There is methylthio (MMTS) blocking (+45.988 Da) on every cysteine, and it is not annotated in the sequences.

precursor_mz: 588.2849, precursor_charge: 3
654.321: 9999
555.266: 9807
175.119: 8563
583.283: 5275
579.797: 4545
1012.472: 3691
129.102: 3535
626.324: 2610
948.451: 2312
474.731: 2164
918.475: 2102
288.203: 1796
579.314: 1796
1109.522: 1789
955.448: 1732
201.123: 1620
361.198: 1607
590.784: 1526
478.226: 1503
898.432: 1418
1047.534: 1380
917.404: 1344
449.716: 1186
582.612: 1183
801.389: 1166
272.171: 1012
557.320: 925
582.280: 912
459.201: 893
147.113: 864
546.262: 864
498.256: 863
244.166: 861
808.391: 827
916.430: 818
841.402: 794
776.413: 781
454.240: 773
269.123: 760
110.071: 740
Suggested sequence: REPAEAPGGGGGTQHWR
Confidence: almost certain
Also possible: none in contention
Elemental formula: C74H111N27O24
Protein match: Scaffold attachment factor B2 (Safb2, A0A8I6AJV7)
Position in protein: 312-328
Taxon: Rattus norvegicus
Measured neutral mass: 1761.833 Da
Labelled peaks: 110.071 [immonium H] | 175.119 [y1] | 269.123 [b2-17] | 361.198 [y2] | 449.716 [y8(2+)] | 454.240 [b4] | 478.226 [y9(2+)] | 498.256 [y3] | 546.262 [y11-18(2+)] | 555.266 [y11(2+)] | 582.280 [prec-18(3+)] | 582.612 [prec-17(3+)] | 583.283 [b5] | 590.784 [y12(2+)] | 626.324 [a6] | 654.321 [b6] | 808.391 [b8] | 841.402 [y7] | 898.432 [y8] | 955.448 [y9] | 1012.472 [y10] | 1109.522 [y11]

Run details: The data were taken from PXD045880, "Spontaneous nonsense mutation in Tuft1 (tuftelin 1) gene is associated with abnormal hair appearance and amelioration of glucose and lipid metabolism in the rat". Sample source (organism): Rattus norvegicus. Sample details: strain: BXH6 recombinant inbred; material: liver; genotype: wild type. Digestion enzyme: trypsin. Recorded with HCD fragmentation (instrument: Orbitrap Exploris 480).